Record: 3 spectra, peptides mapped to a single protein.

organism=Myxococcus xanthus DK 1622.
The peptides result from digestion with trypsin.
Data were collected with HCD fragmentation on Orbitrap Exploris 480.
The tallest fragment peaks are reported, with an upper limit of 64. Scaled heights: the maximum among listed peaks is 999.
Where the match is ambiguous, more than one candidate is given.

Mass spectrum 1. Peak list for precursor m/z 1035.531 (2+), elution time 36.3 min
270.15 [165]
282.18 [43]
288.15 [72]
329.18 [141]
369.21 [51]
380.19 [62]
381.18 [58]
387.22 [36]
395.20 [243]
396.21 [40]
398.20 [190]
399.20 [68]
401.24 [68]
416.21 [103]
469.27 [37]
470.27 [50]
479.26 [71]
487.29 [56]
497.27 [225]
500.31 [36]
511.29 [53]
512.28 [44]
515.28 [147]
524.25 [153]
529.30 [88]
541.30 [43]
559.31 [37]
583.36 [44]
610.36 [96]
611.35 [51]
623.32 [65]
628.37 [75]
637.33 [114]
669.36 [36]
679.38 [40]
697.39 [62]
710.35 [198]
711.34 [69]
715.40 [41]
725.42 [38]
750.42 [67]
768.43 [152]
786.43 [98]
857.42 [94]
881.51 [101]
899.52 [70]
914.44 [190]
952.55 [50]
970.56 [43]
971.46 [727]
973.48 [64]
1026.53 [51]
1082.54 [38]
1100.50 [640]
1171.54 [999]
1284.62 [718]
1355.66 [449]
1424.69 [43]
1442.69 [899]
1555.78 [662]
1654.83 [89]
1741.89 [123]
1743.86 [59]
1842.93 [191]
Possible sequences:
1. VQTSVLSALAEGGFSVEGYR, probability 99%
Annotated peaks:
ion	m/z
y11	1171.54
y14	1442.69
y9	971.46
y12	1284.62
y15	1555.78
y10	1100.50
y13	1355.66
y3	395.20
b5-H2O	497.27
y6	710.35
y18	1842.93
b4-H2O	398.20
y8	914.44
internal-TSV-H2O	270.15
y4	524.25
b8-H2O	768.43
b5	515.28
b3	329.18
y17	1741.89
b4	416.21
b9-H2O	881.51
b8	786.43
b6-H2O	610.36
y7	857.42
b6	628.37
internal-TSV	288.15
b9	899.52
internal-TSVL	401.24
y5	623.32
b7-H2O	697.39
a5	487.29
parent-H2O++	1026.53
b10-H2O	952.55
b10	970.56
y14-H2O	1424.69
b7	715.40
internal-SVLS	387.22

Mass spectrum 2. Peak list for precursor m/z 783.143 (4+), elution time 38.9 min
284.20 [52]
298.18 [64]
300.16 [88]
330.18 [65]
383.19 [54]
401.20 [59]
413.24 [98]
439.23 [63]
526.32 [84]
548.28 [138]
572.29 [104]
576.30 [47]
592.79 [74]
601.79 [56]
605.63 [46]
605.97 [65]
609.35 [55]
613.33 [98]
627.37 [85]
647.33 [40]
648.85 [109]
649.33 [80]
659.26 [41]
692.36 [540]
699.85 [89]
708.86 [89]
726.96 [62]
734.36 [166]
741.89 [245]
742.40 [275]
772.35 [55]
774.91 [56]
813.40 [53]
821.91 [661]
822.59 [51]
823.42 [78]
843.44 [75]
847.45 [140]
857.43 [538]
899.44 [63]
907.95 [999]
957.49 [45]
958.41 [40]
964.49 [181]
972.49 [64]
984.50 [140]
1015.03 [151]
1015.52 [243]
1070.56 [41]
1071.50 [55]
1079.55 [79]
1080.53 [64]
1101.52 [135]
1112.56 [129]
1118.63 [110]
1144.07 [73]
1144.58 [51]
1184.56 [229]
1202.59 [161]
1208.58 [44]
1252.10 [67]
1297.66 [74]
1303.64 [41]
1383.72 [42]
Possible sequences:
1. LLGELTSEEETITAC(cam)VSALQHLSAHYTR, probability 99%
Annotated peaks:
ion	m/z
y16++	907.95
y14++	821.91
y12++	692.36
y15++	857.43
y13++ isotope	742.40
y13++	741.89
b11-H2O	1184.56
y17++	964.49
y6	734.36
b11	1202.59
y18++	1015.03
y7	847.45
y8	984.50
y14+++	548.28
b10	1101.52
y9	1112.56
y11++	648.85
y10++	613.33
b4	413.24
internal-LGE	300.16
b6	627.37
b5	526.32
y19++	1079.55
b8	843.44
b12-H2O	1297.66
y20++	1144.07
y22++	1252.10
y16+++ isotope	605.97
b9	972.49
y3	439.23
y16-NH3++	899.44
internal-GELT	401.20
b6-H2O	609.35
y14-NH3++	813.40
b3	284.20
y4	576.30
y16+++	605.63
y21++	1208.58
y12	1383.72
y5	647.33

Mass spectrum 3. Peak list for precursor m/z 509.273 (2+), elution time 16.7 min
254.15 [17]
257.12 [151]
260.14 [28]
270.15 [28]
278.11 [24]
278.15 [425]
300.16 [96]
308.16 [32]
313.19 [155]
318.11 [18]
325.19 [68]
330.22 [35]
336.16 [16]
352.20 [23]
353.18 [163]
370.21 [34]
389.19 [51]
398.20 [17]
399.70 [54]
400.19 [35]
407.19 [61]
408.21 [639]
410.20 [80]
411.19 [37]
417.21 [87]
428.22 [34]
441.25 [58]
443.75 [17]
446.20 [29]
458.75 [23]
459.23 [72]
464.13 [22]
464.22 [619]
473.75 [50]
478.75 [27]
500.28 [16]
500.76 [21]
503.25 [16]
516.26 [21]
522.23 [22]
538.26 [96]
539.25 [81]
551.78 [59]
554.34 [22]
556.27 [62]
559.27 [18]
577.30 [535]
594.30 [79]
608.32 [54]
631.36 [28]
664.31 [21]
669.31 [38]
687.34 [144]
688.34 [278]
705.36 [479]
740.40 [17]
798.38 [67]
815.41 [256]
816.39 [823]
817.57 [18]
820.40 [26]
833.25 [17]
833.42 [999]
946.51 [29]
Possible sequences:
1. AIQQLGEMK, probability 99%
Annotated peaks:
ion	m/z
y7	833.42
y7-NH3	816.39
y7-H2O++	408.21
y4	464.22
y5	577.30
y6	705.36
y2	278.15
y6-NH3	688.34
y7-H2O	815.41
y6++	353.18
b3	313.19
internal-QQ	257.12
internal-LGE	300.16
y7++	417.21
y3	407.19
b4	441.25
y3-H2O	389.19
y8++	473.75
internal-QLGE	428.22
internal-IQQ	370.21
y8	946.51
y4-H2O	446.20
y2-H2O	260.14
parent-NH3++	500.76
internal-GEM	318.11
b7	740.40

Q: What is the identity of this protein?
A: Conserved domain protein (MXAN_3291, Q1D783).

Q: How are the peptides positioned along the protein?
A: AIQQLGEMK (36-44), LLGELTSEEETITACVSALQHLSAHYTR (106-133), VQTSVLSALAEGGFSVEGYR (201-220).

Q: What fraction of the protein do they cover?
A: Out of 243 residues, 57; that is 23%.